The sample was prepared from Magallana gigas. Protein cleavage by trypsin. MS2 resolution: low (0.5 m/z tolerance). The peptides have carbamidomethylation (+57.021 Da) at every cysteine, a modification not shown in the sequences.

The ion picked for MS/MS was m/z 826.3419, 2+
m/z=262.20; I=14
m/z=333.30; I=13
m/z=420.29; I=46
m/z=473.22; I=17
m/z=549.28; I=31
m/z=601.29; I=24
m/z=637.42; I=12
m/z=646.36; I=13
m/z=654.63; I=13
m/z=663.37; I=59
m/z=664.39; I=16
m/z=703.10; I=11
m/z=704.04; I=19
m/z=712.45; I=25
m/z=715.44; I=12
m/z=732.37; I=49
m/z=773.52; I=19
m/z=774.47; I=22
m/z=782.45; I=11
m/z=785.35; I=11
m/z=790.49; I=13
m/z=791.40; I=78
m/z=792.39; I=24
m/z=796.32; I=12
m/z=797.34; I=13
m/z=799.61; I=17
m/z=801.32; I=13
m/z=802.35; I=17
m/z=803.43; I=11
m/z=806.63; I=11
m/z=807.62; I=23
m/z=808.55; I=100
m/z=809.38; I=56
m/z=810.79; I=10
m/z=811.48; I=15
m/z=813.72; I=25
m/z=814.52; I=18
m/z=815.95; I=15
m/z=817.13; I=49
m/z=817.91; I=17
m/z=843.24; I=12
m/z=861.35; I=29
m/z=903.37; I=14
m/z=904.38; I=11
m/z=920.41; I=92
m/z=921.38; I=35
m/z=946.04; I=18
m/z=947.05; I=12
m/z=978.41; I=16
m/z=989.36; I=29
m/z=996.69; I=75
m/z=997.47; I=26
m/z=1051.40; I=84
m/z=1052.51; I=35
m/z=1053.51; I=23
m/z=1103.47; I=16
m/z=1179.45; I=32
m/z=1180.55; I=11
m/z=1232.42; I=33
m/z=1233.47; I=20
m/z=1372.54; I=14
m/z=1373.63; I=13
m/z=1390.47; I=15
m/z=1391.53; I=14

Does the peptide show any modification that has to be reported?
None to report.

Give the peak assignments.
y2	262.20
y3	333.30
y4	420.29
b4	473.22
y5	549.28
b5	601.29
y6	663.37
y6 13C	664.39
y12 2+	712.45
b6	732.37
y7	791.40
y7 13C	792.39
p-H2O 2+	817.13
b7-H2O	843.24
b7	861.35
y8-NH3	903.37
y8	920.41
y8 13C	921.38
b8	989.36
y9	1051.40
y9 13C	1052.51
b9	1103.47
y10	1179.45
y10 13C	1180.55
b10	1232.42
b10 13C	1233.47
b12-H2O	1372.54
b12-H2O 13C	1373.63
b12	1390.47
b12 13C	1391.53

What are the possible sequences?
DLDEQMEQNESASR (fairly high)